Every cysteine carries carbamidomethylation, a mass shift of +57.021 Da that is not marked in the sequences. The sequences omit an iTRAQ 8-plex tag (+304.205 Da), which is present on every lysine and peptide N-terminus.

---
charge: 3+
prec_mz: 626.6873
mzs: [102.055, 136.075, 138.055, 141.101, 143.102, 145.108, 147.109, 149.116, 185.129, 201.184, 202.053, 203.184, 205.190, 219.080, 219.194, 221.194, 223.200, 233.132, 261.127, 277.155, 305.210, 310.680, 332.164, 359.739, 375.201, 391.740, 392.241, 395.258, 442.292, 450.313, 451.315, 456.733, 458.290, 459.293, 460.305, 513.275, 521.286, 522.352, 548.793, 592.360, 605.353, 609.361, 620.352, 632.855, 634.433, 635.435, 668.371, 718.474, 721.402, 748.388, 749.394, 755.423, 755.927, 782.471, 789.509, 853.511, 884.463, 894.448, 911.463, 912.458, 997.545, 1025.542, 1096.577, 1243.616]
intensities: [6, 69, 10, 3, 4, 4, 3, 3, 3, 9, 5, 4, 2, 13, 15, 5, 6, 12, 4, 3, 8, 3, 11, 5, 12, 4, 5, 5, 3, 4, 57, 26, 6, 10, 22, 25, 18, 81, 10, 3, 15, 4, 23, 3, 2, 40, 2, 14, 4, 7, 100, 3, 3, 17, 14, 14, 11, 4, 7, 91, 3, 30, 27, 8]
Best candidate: SEVEYLAM(+15.99)LAK, 99%
Theoretical neutral mass: 1877.0430 Da | Precursor mass error: -1.5 ppm | Intensity explained: 76% | Species: Phaeodactylum tricornutum | Order not fixed by the main ion series: none
Labelled peaks: {"immonium E": 102.055, "immonium Y": 136.075, "internal LA": 185.129, "internal AM(+15.99)": 219.080, "internal M(+15.99)L-28": 233.132, "internal M(+15.99)L": 261.127, "internal YL": 277.155, "tag ion": 305.210, "internal LAM(+15.99)": 332.164, "y(4)-64^2+": 359.739, "y(4)^2+": 391.740, "b(1)": 392.241, "y(1)": 451.315, "b(2)": 521.286, "y(2)": 522.352, "a(3)": 592.360, "parent-64^3+": 605.353, "b(3)": 620.352, "y(3)": 635.435, "y(4)-64": 718.474, "a(4)": 721.402, "b(4)": 749.394, "y(4)": 782.471, "y(5)-64": 789.509, "y(5)": 853.511, "a(5)": 884.463, "b(5)-18": 894.448, "b(5)": 912.458, "a(6)": 997.545, "b(6)": 1025.542, "b(7)": 1096.577, "b(8)": 1243.616}

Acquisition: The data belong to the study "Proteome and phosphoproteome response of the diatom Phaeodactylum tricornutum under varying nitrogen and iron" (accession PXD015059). Sample from Phaeodactylum tricornutum. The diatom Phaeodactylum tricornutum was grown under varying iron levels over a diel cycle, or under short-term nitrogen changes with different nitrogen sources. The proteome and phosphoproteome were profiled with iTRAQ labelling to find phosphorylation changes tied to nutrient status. Sample conditions: material: cells. Enzyme used for proteolysis: trypsin. Spectra from LTQ Orbitrap Velos.